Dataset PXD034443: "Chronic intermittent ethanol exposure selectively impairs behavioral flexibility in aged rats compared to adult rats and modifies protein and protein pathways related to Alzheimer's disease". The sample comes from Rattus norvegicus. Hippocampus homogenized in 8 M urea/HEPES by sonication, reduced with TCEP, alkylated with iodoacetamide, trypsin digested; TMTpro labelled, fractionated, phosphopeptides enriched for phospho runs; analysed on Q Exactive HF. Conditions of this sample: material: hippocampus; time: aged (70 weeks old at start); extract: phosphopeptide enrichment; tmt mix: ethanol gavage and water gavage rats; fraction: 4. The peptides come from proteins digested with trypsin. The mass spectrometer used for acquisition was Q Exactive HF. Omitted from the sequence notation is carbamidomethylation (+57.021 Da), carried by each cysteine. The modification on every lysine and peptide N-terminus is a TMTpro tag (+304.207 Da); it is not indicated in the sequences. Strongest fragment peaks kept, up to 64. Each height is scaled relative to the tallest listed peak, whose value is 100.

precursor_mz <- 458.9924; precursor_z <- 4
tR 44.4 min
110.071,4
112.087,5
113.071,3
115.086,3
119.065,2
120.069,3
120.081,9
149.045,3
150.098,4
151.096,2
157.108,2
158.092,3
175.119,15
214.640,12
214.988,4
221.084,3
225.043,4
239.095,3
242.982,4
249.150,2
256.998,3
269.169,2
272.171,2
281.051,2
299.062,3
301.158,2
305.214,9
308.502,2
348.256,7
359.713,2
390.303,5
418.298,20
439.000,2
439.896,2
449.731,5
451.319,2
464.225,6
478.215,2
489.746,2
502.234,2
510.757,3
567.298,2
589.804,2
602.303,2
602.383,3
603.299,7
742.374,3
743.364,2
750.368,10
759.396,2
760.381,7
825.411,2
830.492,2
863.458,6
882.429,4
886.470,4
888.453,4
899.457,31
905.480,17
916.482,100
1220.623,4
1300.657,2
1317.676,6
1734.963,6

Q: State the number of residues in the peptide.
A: Peptide length = 12 residues.

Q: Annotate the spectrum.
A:
175.119	y1
214.640	y3^2+
502.234	y7^2+
418.298	b1
602.383	b3
830.492	b5
157.108	y1-18
158.092	y1-17
249.150	y4-98^2+
905.480	y7-98
510.757	y8-98^2+
567.298	y9-98^2+
1220.623	y10-98
1317.676	y11-98
390.303	a1
110.071	immonium H
112.087	immonium R-17
305.214	whole tag

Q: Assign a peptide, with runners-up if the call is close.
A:
#1 LPSLDHRDS(+79.97)PRR (prob. 99%)

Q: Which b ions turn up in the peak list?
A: b1, b3 and b5.

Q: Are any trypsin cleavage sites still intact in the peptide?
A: After R7 and R11; 2 in total.